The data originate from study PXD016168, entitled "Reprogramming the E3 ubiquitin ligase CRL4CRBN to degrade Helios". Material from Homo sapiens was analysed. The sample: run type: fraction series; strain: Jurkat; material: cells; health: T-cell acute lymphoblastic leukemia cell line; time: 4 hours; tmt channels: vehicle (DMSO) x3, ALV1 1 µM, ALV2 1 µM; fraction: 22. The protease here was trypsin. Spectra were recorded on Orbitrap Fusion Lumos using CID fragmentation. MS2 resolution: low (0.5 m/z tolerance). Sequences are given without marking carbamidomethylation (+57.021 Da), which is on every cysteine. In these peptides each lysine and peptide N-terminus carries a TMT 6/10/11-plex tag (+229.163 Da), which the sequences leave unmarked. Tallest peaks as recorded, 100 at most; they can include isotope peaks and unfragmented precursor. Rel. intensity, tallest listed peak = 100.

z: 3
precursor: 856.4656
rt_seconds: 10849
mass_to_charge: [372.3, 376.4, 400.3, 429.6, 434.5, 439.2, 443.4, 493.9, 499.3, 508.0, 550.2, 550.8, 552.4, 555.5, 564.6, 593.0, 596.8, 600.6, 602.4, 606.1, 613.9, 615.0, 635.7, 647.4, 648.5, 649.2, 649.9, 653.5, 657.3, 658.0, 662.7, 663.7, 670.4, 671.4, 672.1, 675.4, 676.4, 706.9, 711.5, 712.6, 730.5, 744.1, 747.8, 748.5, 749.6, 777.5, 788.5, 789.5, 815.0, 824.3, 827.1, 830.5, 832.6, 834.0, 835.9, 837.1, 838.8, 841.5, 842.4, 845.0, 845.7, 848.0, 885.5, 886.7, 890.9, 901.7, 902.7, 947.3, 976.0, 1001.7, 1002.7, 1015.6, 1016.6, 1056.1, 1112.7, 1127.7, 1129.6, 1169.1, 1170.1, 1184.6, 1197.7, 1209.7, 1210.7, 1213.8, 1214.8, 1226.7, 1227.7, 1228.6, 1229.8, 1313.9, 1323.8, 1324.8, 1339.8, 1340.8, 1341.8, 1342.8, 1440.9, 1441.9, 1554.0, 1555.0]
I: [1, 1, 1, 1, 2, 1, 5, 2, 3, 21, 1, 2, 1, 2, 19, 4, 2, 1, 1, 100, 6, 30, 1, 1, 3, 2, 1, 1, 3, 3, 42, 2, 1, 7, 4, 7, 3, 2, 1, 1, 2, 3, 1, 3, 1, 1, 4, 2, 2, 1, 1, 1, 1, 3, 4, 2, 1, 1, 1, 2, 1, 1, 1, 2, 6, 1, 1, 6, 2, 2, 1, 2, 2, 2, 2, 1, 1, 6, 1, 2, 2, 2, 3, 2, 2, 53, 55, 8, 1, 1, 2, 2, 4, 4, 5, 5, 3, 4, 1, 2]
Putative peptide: STQTTHELTIPNNLIGCIIGR - almost certain
Molecular formula: C107[13C]4H188N31[15N]O35S
Calculated mass: 2566.3740 Da
Precursor mass error: +0.4 ppm
Matched intensity: 44%
Bond coverage: 9 of 20
Measured neutral mass: 2566.375 Da
Peptide ends: one end was not made by the enzyme
Ions assigned: y6 675.4, y7 788.5, y11 1226.7, y11²⁺ 613.9, y12 1339.8, y13 1440.9, b5 748.5, b6²⁺ 443.4, b7²⁺ 508.0, b8²⁺ 564.6, b9²⁺ 615.0, b10 1341.8, b10²⁺ 671.4, b13²⁺ 834.0, y6-H2O 657.3, b9-H2O 1210.7, b10-NH3 1324.8, b10-H2O²⁺ 662.7, y6+i 676.4, b5+i 749.6, y7+i 789.5, y12+i 1340.8, b10+i 1342.8